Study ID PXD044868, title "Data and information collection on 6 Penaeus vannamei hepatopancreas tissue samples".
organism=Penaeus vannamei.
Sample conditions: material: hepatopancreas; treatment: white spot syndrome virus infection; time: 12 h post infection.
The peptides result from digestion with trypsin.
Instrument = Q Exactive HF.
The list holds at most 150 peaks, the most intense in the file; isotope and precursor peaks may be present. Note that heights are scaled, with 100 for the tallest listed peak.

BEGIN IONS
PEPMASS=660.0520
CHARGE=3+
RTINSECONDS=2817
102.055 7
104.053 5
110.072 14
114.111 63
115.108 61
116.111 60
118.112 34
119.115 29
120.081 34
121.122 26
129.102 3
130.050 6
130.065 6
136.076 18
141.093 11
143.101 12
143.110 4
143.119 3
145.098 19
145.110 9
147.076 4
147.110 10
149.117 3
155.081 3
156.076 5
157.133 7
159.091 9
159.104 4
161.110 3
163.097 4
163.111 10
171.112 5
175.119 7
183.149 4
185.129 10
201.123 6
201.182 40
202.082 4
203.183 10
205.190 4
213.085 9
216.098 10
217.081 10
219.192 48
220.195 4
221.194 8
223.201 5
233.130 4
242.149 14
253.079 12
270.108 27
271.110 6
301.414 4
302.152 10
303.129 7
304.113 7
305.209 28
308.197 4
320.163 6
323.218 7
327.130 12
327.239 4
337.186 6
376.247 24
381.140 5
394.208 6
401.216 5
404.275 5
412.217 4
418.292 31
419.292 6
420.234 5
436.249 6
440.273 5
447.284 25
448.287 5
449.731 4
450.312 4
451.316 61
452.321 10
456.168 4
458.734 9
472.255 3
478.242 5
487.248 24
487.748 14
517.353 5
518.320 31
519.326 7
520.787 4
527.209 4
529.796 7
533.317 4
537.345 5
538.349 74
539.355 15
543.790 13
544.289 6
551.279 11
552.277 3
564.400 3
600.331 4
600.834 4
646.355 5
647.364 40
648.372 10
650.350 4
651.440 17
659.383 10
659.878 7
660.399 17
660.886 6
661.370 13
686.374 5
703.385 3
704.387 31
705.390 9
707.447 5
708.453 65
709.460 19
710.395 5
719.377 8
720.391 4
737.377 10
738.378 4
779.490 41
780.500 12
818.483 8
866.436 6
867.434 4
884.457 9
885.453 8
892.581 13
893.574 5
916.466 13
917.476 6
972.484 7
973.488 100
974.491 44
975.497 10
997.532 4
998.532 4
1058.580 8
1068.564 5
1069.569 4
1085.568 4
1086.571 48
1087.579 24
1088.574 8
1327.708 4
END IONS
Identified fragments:
y(1)	451.316
y(2)	538.349
y(3)	651.440
y(4)	708.453
y(5)	779.490
y(6)	892.581
b(1)	376.247
b(2)	447.284
b(3)	518.320
b(4)	647.364
b(5)	704.387
b(7)	916.466
b(8)	973.488
b(9)	1086.571
b(12)	1327.708
b(5)-H2O	686.374
b(9)-H2O	1068.564
a(9)	1058.580
int GI-CO	143.119
int GP	155.081
int LA-CO	157.133
int GI	171.112
int LA	185.129
int LS	201.123
int PD	213.085
int LAG	242.149
int GPD	270.108
int GPDG	327.130
immonium E	102.055
intact tag	305.209
reporter ion	114.111
reporter ion	115.108
reporter ion	116.111
reporter ion	118.112
reporter ion	119.115
reporter ion	121.122
int GPD M+1	271.110
b(2) M+1	448.287
y(1) M+1	452.321
b(3) M+1	519.326
y(2) M+1	539.355
b(4) M+1	648.372
b(5) M+1	705.390
y(4) M+1	709.460
y(5) M+1	780.500
b(7) M+1	917.476
b(8) M+1	974.491
b(8) M+2	975.497
b(9)-H2O M+1	1069.569
b(9) M+1	1087.579
b(9) M+2	1088.574
Likeliest peptide: [iTRAQ8plex]-AAAEGPDGILAGLSK[iTRAQ8plex]
P(correct): 99%
Modified residues: an iTRAQ 8-plex tag on the N-terminus and an iTRAQ 8-plex tag on K15 | Formula: C73[13C]14H148N22[15N]2O27 | Calculated monoisotopic mass: 1977.1356 Da | Mass error: -0.7 ppm | Explained intensity: 60% | Protein: 3-hydroxyisobutyrate dehydrogenase (C7M84_024919, A0A3R7PT78) | Residues: 106-120